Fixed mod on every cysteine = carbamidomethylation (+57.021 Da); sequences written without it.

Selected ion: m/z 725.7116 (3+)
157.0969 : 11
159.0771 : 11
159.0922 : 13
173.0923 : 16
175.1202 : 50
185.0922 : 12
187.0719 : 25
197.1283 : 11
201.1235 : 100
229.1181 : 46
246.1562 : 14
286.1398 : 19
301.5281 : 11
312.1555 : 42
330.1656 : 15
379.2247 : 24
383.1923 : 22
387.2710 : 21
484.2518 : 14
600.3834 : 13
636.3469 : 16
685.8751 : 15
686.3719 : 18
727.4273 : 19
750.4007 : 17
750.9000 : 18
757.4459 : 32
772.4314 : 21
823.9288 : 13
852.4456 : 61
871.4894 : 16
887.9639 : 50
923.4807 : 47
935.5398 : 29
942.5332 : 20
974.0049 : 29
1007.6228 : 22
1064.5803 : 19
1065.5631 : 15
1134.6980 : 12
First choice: DLTAAGFEVVATAGDGAQAVRR (prob. 0.90)
PTMs: none
Calculated monoisotopic mass: 2174.1080 Da
Mass error: +2.3 ppm
Explained intensity: 64%
Bond coverage: 10 of 21
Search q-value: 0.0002
Measured neutral mass: 2174.113 Da
Order taken from the database: D1-L2, V10-D15, G16-R21
Matched peaks:
- TA internal, 173.09
- y1, 175.12
- a2, 201.12
- b2, 229.12
- b3-H2O, 312.16
- b3, 330.17
- y7²⁺, 379.22
- b4-H2O, 383.19
- y13²⁺, 636.35
- y14²⁺, 685.88
- y14²⁺ iso1, 686.37
- y15²⁺, 750.40
- y15²⁺ iso1, 750.90
- y7, 757.45
- y16²⁺, 823.93
- y17²⁺, 852.45
- y18²⁺, 887.96
- y19²⁺, 923.48
- y20²⁺, 974.00

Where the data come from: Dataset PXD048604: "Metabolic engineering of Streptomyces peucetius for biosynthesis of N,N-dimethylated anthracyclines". The origin of the sample is Streptomyces peucetius subsp. caesius. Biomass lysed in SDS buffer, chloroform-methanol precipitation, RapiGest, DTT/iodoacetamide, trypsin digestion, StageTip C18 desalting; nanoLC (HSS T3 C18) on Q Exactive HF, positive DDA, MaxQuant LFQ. Protease for the digest: trypsin. The instrument was Q Exactive HF, and the fragmentation method was HCD.